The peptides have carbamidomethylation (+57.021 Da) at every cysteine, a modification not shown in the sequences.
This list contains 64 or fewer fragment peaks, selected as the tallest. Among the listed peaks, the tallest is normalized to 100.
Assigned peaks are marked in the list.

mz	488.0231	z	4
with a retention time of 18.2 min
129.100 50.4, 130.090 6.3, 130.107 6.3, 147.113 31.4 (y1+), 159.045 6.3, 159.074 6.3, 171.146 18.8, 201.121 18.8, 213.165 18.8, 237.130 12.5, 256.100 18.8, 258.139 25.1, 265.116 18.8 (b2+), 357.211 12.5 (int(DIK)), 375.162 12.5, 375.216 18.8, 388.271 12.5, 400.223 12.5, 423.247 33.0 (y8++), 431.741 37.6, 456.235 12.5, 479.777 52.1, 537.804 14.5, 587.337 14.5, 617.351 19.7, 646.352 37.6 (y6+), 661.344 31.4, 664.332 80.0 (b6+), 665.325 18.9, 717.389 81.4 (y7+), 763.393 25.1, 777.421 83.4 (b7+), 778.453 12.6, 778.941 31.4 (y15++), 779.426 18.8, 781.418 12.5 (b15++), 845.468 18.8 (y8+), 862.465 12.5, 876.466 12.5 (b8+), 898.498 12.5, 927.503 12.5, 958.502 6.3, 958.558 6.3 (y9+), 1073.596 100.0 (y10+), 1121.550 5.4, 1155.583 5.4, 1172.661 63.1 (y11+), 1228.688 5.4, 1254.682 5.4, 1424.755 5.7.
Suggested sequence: TYKVGDIVDIKANGSIQK (confident)
Modified residues: none; Molecular formula: C86H145N23O28; Intensity explained: 52%

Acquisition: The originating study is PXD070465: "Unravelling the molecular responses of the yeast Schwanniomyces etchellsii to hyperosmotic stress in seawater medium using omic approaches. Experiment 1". Sample details: organism: Schwanniomyces etchellsii; strain: CECT 11406; material: yeast cells. Enzyme used for proteolysis: trypsin. Spectra from TripleTOF 6600+.